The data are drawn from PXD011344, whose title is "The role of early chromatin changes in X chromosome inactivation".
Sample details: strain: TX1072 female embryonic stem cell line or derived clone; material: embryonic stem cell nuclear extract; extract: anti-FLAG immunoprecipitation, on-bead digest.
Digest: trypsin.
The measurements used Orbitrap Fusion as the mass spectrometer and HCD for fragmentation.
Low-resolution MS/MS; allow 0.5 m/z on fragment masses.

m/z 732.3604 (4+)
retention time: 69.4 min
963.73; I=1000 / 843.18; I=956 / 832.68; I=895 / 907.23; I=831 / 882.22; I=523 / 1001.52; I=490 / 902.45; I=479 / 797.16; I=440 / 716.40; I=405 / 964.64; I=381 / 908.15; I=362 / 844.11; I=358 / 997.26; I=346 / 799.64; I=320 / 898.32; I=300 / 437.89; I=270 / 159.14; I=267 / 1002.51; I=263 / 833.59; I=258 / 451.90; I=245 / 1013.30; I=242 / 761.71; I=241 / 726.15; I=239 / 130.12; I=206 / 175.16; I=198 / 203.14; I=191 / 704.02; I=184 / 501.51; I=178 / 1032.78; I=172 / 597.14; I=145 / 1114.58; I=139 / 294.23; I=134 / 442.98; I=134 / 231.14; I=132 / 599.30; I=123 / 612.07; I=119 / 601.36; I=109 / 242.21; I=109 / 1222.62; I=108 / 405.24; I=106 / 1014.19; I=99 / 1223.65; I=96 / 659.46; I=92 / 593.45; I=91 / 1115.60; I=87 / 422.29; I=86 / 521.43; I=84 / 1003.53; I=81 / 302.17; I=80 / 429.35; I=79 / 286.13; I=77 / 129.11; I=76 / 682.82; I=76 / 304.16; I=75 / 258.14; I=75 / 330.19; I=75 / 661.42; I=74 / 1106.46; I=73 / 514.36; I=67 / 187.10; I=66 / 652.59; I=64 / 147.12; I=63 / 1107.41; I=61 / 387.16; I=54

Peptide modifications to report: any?
Nope.

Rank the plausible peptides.
SRQTQDWVLQSFEETRDPAMVQFK, probability 0.99

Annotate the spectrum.
129.11 → y1-H2O
130.12 → y1-NH3
147.12 → y1
159.14 → imm(W)
294.23 → y2
405.24 → y3-NH3
422.29 → y3
451.90 → b7++
501.51 → b8++
521.43 → y4
597.14 → y10++
601.36 → b5
661.42 → y11++
716.40 → b6
726.15 → y12++
799.64 → y13++
843.18 → y14++
902.45 → b7
907.23 → y15++
963.73 → y16++
1001.52 → b8
1002.51 → b8 isotope
1013.30 → y17++
1106.46 → y18++
1114.58 → b9
1115.60 → b9 isotope

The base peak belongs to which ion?
The peak at m/z 963.73 belongs to y16++, i.e. the last 16 residues (LQSFEETRDPAMVQFK), charge 2+.